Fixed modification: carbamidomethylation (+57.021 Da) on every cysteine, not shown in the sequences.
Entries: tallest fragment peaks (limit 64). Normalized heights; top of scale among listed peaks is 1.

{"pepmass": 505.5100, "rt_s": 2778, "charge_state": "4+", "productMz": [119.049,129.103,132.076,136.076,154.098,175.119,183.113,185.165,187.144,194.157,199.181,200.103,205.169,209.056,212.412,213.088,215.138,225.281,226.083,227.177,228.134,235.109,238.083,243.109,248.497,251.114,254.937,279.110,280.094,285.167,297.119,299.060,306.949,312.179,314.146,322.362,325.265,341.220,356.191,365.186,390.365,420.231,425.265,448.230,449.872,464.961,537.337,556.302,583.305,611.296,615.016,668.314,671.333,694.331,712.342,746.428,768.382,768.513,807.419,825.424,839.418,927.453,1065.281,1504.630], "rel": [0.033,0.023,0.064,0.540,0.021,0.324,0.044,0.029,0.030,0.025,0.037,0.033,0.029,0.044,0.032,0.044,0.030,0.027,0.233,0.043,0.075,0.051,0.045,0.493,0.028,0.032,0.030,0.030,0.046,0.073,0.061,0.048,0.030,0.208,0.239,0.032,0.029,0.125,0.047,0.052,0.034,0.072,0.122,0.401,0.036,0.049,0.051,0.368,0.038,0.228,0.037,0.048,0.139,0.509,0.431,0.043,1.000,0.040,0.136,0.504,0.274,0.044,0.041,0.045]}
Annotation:
m/z 136.08: imm. Y
m/z 175.12: y1
m/z 187.14: int TL-CO
m/z 199.18: int LL-CO
m/z 200.10: int QA
m/z 213.09: int PD
m/z 215.14: int TL
m/z 227.18: int LL
m/z 228.13: int LN
m/z 243.11: int NQ
m/z 285.17: b2
m/z 312.18: y2
m/z 314.15: int NQA
m/z 341.22: int LLN
m/z 356.19: int LNQ
m/z 420.23: a3
m/z 425.27: y3
m/z 448.23: b3
m/z 556.30: y4
m/z 611.30: b4
m/z 671.33: y5
m/z 694.33: b5-H2O
m/z 712.34: b5
m/z 768.38: y6
m/z 807.42: b6-H2O
m/z 825.42: b6
m/z 839.42: y7
Top candidate: RQYYTLLNQAPDMLHR, 99%
Mods: none
Molecular formula: C89H139N27O25S
Theoretical neutral mass: 2018.0156 Da
Cleavages seen: 12 of 15

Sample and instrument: Derived from Homo sapiens. Which fragmentation method? HCD.